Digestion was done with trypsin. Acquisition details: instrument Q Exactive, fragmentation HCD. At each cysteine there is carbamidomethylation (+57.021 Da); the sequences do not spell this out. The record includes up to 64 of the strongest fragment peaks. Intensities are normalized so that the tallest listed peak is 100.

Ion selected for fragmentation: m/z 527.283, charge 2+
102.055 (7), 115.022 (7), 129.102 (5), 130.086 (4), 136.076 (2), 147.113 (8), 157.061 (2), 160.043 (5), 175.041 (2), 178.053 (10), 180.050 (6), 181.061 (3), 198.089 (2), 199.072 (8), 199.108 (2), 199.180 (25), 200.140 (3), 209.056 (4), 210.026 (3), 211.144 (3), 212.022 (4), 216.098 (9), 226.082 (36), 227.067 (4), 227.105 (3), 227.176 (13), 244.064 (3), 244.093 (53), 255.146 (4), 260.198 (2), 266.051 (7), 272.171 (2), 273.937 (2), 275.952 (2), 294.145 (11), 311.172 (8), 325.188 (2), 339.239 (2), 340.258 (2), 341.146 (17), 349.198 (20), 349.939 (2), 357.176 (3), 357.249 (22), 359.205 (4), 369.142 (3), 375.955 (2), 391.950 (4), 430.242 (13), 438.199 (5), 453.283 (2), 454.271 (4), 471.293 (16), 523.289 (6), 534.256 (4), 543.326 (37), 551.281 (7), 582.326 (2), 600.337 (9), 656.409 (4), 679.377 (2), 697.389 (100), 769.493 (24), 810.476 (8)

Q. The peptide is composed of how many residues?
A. 9 amino acid residues.

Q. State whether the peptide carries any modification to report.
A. No modifications to list.

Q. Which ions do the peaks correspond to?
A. 147.113 -> y1, 260.198 -> y2, 357.249 -> y3, 471.293 -> y4, 600.337 -> y5, 697.389 -> y6, 349.198 -> y6^2, 810.476 -> y7, 244.093 -> b2, 357.176 -> b3, 129.102 -> y1-18, 130.086 -> y1-17, 339.239 -> y3-18, 453.283 -> y4-18, 454.271 -> y4-17, 582.326 -> y5-18, 679.377 -> y6-18, 226.082 -> b2-18, 227.067 -> b2-17, 102.055 -> a1, 216.098 -> a2, 199.108 -> PE-28 internal, 211.144 -> IP internal, 227.105 -> PE internal, 325.188 -> NIP internal, 341.146 -> PEN internal, 438.199 -> PENP internal, 551.281 -> PENPL internal

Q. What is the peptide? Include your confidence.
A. ENIPENPLK (secure, 99%)

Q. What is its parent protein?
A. Signal transducer and activator of transcription 1-alpha/beta (STAT1, P42224), residues 657 to 665 (not unique: other genes encoding it, 1).

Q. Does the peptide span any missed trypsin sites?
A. No missed sites.

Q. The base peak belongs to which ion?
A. m/z 697.389 corresponds to y6, i.e. the last 6 residues (PENPLK), charge 1+.

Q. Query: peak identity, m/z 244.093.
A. What appears at m/z 244.093 is b2, namely the first 2 residues (EN), charge 1+.